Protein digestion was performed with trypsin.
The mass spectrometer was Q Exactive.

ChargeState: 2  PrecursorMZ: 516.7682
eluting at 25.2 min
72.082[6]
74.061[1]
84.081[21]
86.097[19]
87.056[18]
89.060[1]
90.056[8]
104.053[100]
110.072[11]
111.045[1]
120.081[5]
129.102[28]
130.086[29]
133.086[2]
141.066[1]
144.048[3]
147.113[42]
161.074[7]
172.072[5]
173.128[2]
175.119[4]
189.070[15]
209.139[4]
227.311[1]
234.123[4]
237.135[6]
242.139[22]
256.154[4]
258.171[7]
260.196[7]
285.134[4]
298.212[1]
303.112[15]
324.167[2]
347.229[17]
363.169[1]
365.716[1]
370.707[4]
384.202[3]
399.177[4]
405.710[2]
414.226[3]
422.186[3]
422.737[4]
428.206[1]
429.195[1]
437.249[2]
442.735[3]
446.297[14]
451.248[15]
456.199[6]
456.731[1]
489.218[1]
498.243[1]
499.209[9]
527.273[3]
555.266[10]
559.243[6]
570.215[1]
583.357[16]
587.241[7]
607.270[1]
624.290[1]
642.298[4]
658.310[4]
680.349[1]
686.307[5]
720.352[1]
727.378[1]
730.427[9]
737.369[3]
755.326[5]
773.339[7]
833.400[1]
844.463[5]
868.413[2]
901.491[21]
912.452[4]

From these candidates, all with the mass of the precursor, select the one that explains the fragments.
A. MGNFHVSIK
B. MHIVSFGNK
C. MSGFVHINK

Answer: A
For the b and y ions, the match counts are 16 for A, 3 for B and 4 for C.

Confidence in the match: high
What each peak is: y1 (147.113) | y2 (260.196) | y3 (347.229) | y4 (446.297) | y5 (583.357) | y6 (730.427) | y6²⁺ (365.716) | y7 (844.463) | y7²⁺ (422.737) | y8 (901.491) | y8²⁺ (451.248) | b2 (189.070) | b3 (303.112) | b5 (587.241) | b6 (686.307) | b7 (773.339) | y1-H2O (129.102) | y1-NH3 (130.086) | y7-NH3²⁺ (414.226) | y8-NH3²⁺ (442.735) | b5-NH3 (570.215) | b7-H2O (755.326) | b8-H2O (868.413) | a2 (161.074) | a5 (559.243) | a6 (658.310) | int(GN) (172.072) | int(HV-CO) (209.139) | int(HV) (237.135) | int(FH) (285.134) | int(HVS) (324.167) | int(FHV) (384.202) | int(NFH) (399.177) | int(HVSI) (437.249) | int(GNFH) (456.199) | int(NFHV) (498.243) | immonium V (72.082) | immonium K-NH3 (84.081) | immonium L/I (86.097) | immonium N (87.056) | immonium M (104.053) | immonium H (110.072) | immonium F (120.081)